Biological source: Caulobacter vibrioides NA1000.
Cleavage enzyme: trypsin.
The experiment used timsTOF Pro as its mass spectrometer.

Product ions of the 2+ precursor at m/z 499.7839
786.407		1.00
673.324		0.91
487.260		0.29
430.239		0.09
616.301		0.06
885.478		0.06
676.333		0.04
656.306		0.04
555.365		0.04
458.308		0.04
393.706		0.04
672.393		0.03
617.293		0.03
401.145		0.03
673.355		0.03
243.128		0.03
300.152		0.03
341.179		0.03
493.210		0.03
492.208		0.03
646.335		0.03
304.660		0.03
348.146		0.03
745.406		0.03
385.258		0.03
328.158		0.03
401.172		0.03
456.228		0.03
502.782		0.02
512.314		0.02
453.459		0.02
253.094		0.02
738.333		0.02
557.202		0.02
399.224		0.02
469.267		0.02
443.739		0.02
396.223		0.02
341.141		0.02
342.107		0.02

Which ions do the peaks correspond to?
internal IGE at 300.152 | y7-H2O^2 at 328.158 | y8^2 at 393.706 | internal VIGE at 399.224 | y4 at 430.239 | y5 at 487.260 | y6 at 616.301 | y7 at 673.324 | y8 at 786.407 | y9 at 885.478

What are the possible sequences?
LVIGEGPSAR
Match confidence: near certain, 99%

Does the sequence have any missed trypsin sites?
No site was missed.

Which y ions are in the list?
y4, y5, y6, y7, y8 and y9.

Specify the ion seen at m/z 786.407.
You are looking at y8 at m/z 786.407, which corresponds to the last 8 residues (IGEGPSAR), charge 1+.

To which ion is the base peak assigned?
The signal at m/z 786.407 is annotated y8: the last 8 residues (IGEGPSAR), charge 1+.